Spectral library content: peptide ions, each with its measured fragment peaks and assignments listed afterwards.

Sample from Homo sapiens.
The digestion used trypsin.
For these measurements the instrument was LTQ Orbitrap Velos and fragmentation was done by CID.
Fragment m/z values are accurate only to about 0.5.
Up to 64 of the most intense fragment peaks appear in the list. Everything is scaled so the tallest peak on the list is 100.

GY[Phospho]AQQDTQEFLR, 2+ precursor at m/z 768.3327
mz=273.05 int=22.7 (a2)
mz=288.20 int=17.8 (y2)
mz=301.12 int=30.7 (b2)
mz=372.11 int=23.8 (b3)
mz=435.31 int=27.0 (y3)
mz=436.28 int=11.0 (y3 isotope)
mz=443.54 int=10.7
mz=485.33 int=13.9
mz=494.10 int=23.0
mz=499.33 int=11.1
mz=500.26 int=48.6 (b4)
mz=564.31 int=38.2 (y4)
mz=565.35 int=11.8 (y4 isotope)
mz=575.08 int=10.9
mz=597.30 int=15.1
mz=610.15 int=14.9
mz=611.54 int=20.4
mz=618.58 int=21.0 (y10(2+))
mz=628.47 int=34.5 (b5)
mz=637.40 int=17.5
mz=661.35 int=11.2
mz=669.43 int=17.8
mz=673.17 int=12.1
mz=674.61 int=15.5
mz=688.24 int=14.9
mz=690.70 int=11.2
mz=692.56 int=22.3 (y5)
mz=693.46 int=11.8 (y5 isotope)
mz=696.92 int=14.8
mz=705.42 int=13.3
mz=706.44 int=22.9
mz=707.47 int=16.5
mz=709.64 int=26.6
mz=710.58 int=22.4
mz=714.12 int=26.5
mz=715.21 int=11.2
mz=721.53 int=12.7
mz=722.88 int=33.8
mz=723.58 int=26.3
mz=724.50 int=26.5
mz=725.37 int=14.8
mz=728.60 int=10.7
mz=730.06 int=12.3
mz=731.38 int=43.4
mz=732.34 int=100.0
mz=733.30 int=84.5
mz=736.25 int=19.7
mz=737.55 int=36.1
mz=738.79 int=25.4
mz=740.40 int=28.5
mz=741.34 int=48.0
mz=793.54 int=31.1 (y6)
mz=794.63 int=13.0 (y6 isotope)
mz=906.98 int=14.6
mz=908.53 int=69.7 (y7)
mz=909.54 int=36.5 (y7 isotope)
mz=910.48 int=13.1
mz=972.42 int=11.7 (b8)
mz=1019.48 int=19.5
mz=1024.32 int=16.6
mz=1036.59 int=63.6 (y8)
mz=1037.58 int=31.3 (y8 isotope)
mz=1101.51 int=17.3 (b9)
mz=1235.64 int=21.3 (y10)
Confidence: 0.99